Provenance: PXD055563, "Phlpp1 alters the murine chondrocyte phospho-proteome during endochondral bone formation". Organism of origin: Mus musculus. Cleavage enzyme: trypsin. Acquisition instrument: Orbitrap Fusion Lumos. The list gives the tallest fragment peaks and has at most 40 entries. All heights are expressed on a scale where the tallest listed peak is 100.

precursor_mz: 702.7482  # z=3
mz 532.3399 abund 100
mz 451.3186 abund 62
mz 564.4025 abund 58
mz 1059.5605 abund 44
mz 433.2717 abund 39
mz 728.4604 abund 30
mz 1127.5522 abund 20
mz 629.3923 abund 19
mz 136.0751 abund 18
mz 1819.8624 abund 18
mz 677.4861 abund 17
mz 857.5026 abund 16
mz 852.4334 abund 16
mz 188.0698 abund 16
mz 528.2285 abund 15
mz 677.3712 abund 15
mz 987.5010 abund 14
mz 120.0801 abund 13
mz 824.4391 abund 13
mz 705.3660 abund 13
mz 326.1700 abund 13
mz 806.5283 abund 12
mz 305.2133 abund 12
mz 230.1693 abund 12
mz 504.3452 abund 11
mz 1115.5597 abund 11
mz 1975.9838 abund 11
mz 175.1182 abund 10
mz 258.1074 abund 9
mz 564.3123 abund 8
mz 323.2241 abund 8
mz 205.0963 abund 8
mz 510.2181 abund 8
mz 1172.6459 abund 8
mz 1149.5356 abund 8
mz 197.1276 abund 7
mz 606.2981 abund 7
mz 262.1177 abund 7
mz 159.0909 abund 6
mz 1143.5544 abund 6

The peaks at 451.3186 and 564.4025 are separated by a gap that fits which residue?
The step is 113.0839; leucine or isoleucine (L/I) has residue mass 113.0841 and matches it.

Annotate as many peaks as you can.
ion	m/z
int(VP)	197.1276
int(QE)	258.1074
cleaved tag	305.2133
int(PVE)	326.1700
b1	433.2717
y1	451.3186
a2	504.3452
int(PVESD)	528.2285
b2	532.3399
y2	564.4025
b3	629.3923
y3	677.4861
b4	728.4604
y4	806.5283
b5	857.5026
b7	1059.5605
b8	1172.6459

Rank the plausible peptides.
[+304.2071]-QVPVESDLQEIIK[+304.2071]
Posterior probability: 0.99
Other possibilities: nothing close

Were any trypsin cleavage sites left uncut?
None.

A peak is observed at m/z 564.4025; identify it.
m/z 564.4025, ion y2, the last 2 residues (IK), charge 1+.

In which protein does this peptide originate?
Serine/threonine-protein kinase 3 (Stk3, Q9JI10), residues 57 to 69; number of other genes with the same peptide: 1.